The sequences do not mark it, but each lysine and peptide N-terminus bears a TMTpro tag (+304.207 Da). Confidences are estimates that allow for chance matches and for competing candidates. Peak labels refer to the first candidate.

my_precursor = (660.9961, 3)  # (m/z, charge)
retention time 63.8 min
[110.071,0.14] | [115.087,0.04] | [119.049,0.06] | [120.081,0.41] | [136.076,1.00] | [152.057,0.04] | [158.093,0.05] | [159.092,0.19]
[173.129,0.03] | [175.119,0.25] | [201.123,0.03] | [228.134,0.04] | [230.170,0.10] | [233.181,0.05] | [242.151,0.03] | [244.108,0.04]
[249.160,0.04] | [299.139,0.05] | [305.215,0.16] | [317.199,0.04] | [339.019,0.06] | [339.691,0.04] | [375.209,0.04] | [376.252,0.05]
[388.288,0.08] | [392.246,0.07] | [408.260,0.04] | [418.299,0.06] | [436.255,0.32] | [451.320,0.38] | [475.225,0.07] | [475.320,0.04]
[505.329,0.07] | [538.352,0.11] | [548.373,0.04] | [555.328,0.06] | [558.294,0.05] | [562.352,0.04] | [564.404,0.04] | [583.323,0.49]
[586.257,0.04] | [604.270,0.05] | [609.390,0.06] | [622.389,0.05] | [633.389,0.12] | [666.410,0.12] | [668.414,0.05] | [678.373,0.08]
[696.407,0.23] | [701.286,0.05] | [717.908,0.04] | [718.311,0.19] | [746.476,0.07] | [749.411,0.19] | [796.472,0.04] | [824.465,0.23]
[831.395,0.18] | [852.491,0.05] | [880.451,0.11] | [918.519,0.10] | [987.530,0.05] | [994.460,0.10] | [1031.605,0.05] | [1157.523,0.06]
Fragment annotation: [(175.119, "y1 +R"), (475.225, "y4 +QGD"), (604.270, "y5 +E"), (718.311, "y6 +N"), (831.395, "y7 +L"), (994.460, "y8 +Y"), (1157.523, "y9 +Y"), (436.255, "b1 +M"), (583.323, "b2 +F"), (696.407, "b3 +L"), (824.465, "b4 +Q"), (987.530, "b5 +Y"), (158.093, "y1-NH3"), (586.257, "y5-H2O"), (701.286, "y6-NH3"), (408.260, "a1"), (555.328, "a2"), (668.414, "a3"), (796.472, "a4"), (228.134, "internal LN"), (242.151, "internal LQ"), (120.081, "imm(F)"), (136.076, "imm(Y)"), (305.215, "tag ion")]
Sequences that fit:
#1 MFLQYYLNEQGDR (high, 99%)
Molecular formula: C83[13C]7H134N20[15N]2O26S | Calculated monoisotopic mass: 1979.9736 Da | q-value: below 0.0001 | Organism: Homo sapiens | Observed mass: 1979.966 Da | Residues the ladder does not order: Q10-D12

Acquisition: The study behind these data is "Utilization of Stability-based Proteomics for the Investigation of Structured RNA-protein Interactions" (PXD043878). The analysed material came from Homo sapiens. Sample conditions: strain: LNCaP; material: nuclear lysate. Proteins were digested with trypsin. Tandem mass spectra were obtained on Orbitrap Exploris 480 by means of HCD fragmentation.